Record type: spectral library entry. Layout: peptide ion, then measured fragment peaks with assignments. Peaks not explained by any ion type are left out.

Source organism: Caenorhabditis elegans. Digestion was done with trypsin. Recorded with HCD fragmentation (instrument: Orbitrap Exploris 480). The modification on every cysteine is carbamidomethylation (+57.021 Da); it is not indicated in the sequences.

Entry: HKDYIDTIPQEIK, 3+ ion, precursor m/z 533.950
129.102 15 y1-H2O
136.075 5 imm. Y
147.112 7 y1
226.117 9 internal-PQ
260.196 5 y2
307.677 21 y5++
355.159 30 internal-PQE
371.229 6 y3-H2O
428.201 17 b7-H2O++
437.208 12 b7++
440.249 7 internal-TIPQ
468.245 13 internal-IPQE
544.252 6 b4
614.348 100 y5
657.330 6 b5
772.353 5 b6
855.395 11 b7-H2O
873.398 17 b7
943.503 5 y8
944.510 5 y8 iso1
Estimated probability: 0.99

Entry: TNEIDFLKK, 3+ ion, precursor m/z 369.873
120.080 100 imm. F
129.101 25 y1-H2O
130.085 8 y1-NH3
147.112 11 y1
199.070 8 b2-NH3
216.098 17 b2
226.081 6 internal-NE-H2O
242.187 7 internal-LK
244.093 10 internal-NE
268.182 8 y4++
275.208 12 y2
325.695 11 y5++
376.188 5 internal-IDF
382.239 5 y6++
388.291 11 y3
437.754 18 y7-H2O++
495.266 9 y8-NH3++
504.280 5 internal-DFLK
535.355 11 y4
650.383 22 y5
763.472 10 y6
Estimated probability: 0.99

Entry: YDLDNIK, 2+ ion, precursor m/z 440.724
129.102 4 y1-H2O
130.086 3 y1-NH3
136.075 100 imm. Y
147.112 5 y1
200.138 3 internal-NI-CO
201.123 3 internal-DL-CO
228.133 2 internal-NI
229.118 3 internal-DL
230.077 3 internal-DN
251.101 12 a2
260.196 3 y2
279.096 10 b2
343.159 7 internal-LDN
374.239 5 y3
456.245 1 internal-LDNI
458.186 7 internal-DLDN
472.236 2 y4-NH3
489.265 7 y4
602.347 24 y5
699.364 2 y6-H2O
717.374 35 y6
Estimated probability: 0.99